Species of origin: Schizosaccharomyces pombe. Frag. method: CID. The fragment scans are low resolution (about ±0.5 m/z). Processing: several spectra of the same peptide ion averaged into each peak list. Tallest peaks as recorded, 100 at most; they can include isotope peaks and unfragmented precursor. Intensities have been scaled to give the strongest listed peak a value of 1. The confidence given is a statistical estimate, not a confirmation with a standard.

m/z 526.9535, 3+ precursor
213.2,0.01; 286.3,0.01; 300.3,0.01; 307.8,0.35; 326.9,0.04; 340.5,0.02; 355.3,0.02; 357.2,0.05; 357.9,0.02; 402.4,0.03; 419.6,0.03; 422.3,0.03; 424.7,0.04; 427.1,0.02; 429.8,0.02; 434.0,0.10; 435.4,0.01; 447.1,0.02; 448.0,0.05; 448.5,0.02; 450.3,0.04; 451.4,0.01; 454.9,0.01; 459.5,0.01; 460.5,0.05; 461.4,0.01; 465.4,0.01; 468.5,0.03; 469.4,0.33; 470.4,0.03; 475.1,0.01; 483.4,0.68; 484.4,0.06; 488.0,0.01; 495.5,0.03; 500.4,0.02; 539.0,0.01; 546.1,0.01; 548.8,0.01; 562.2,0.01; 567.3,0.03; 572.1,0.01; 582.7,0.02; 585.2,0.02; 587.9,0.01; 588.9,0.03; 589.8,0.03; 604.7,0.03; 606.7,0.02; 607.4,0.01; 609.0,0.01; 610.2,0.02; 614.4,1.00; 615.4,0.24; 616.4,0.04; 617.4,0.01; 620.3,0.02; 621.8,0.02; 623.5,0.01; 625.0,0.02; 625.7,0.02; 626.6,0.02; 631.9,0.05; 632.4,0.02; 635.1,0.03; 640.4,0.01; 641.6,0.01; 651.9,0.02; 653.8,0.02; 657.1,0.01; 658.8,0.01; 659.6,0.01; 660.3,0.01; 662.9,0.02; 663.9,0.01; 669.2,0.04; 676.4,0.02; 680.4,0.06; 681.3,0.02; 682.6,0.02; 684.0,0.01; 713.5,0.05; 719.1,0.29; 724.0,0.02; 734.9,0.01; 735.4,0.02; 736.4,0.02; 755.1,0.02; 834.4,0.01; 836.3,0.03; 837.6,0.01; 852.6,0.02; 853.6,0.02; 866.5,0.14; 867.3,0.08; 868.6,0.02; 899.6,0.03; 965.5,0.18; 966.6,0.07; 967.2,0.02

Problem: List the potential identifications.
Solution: AAGMHVIWVPDAAIK (0.99)

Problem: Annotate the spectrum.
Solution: y_6 = 614.4, b_9++ = 483.4, y_6++ = 307.8, y_13++ = 719.1, y_6 isotope = 615.4, b_9 = 965.5, b_8 = 866.5, b_8++ = 434.0, b_9 isotope = 966.6, b_7 = 680.4, y_7 = 713.5, y_7++ = 357.2, b_6 = 567.3, y_8 = 899.6, y_4 = 402.4, b_7 isotope = 681.3

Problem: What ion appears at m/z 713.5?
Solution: Peak m/z 713.5 -> y_7: the last 7 residues (VPDAAIK), charge 1+.